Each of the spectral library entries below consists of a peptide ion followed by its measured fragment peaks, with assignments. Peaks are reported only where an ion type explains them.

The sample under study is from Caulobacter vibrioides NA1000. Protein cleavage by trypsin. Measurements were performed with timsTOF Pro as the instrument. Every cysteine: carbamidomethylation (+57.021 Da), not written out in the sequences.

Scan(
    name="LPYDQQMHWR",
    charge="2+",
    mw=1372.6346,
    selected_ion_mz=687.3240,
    mz=[489.234, 498.261, 582.259, 629.296, 630.780, 678.311, 757.361, 885.414, 1000.443, 1013.452, 1163.514, 1242.526, 1373.639],
    abundance=[3, 5, 1, 13, 20, 5, 5, 5, 8, 1, 1, 4, 100],
    assignment=["b4", "y3", "y8²⁺", "y4", "y9²⁺", "precursor-H2O²⁺", "y5", "y6", "y7", "b8", "y8", "y9-H2O", "precursor"]
)
How sure: 99%

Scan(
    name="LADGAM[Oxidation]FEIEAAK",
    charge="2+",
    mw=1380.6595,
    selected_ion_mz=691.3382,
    mz=[357.180, 391.127, 418.231, 531.316, 567.278, 575.242, 599.281, 807.423, 946.426, 954.466, 1018.519, 1082.512, 1133.550, 1197.559, 1268.587],
    abundance=[12, 43, 27, 46, 35, 14, 17, 100, 12, 64, 12, 65, 16, 71, 76],
    assignment=["b4", "int(DGAM[Oxidation])", "y4", "y5", "y11-CH4SO²⁺", "b6", "y11²⁺", "y7", "b9-H2O", "y8", "y10-CH4SO", "y10", "y11-CH4SO", "y11", "y12"]
)
How sure: 99%

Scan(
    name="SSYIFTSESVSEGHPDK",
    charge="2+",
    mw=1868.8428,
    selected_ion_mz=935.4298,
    mz=[320.124, 338.134, 359.195, 423.225, 451.219, 496.246, 570.295, 580.278, 598.288, 681.318, 699.335, 768.348, 868.417, 897.396, 955.446, 984.431, 1083.495, 1171.520, 1272.576, 1273.573, 1419.641, 1511.667, 1532.726, 1695.785, 1782.809, 1869.848],
    abundance=[7, 10, 8, 4, 10, 1, 3, 3, 7, 4, 4, 8, 3, 1, 7, 1, 4, 8, 3, 4, 11, 1, 5, 3, 1, 100],
    assignment=["b3-H2O", "b3", "y3", "a4", "b4", "y4", "a5", "b5-H2O", "b5", "b6-H2O", "b6", "b7-H2O", "y8", "b8-H2O", "y9", "b9-H2O", "b10-H2O", "y11", "y12", "y12 iso1", "y13", "b14", "y14", "y15", "y16", "precursor"]
)
How sure: 99%

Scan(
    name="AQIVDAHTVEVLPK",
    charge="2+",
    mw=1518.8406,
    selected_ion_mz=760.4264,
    mz=[226.155, 244.163, 295.179, 313.187, 342.204, 456.323, 532.773, 585.358, 598.324, 707.382, 735.390, 785.480, 922.534, 993.583, 1108.591, 1163.606, 1207.664, 1276.688, 1320.761, 1519.851],
    abundance=[12, 16, 7, 32, 9, 18, 10, 8, 4, 5, 10, 6, 17, 21, 6, 6, 5, 9, 28, 100],
    assignment=["y2-H2O", "y2", "b3-H2O", "b3", "int(EVL)", "y4", "b10²⁺", "y5", "b6", "a7", "b7", "y7", "y8", "y9", "y10", "b11", "y11", "b12", "y12", "precursor"]
)
How sure: 99%